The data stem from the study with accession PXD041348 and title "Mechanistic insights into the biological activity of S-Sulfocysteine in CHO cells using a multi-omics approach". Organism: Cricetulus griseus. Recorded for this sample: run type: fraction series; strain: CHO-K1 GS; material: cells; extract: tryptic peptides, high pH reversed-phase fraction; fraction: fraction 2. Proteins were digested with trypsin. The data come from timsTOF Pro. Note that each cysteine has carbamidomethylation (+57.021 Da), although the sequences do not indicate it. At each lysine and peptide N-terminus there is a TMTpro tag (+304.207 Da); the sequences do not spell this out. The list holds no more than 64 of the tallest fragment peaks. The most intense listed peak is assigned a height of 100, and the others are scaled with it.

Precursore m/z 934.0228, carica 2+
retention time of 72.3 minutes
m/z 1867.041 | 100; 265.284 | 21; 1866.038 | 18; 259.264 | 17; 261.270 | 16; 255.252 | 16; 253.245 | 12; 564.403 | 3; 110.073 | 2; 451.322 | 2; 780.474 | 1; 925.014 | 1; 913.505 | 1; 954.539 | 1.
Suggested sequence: GIHSVDSSTDIK (prob. 0.90)
PTMs: only the fixed ones
Molecular formula: C68[13C]14H137N17[15N]4O27
Share of listed intensity explained: 53%
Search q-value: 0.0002
Measured neutral mass: 1866.031 Da
Order taken from the database: G1-D6, T9-D10
Peak labels: [(451.32, "y1"), (564.40, "y2"), (780.47, "y4"), (954.54, "y6"), (913.51, "b6"), (925.01, "precursor-H2O++"), (1867.04, "precursor"), (110.07, "H immonium")]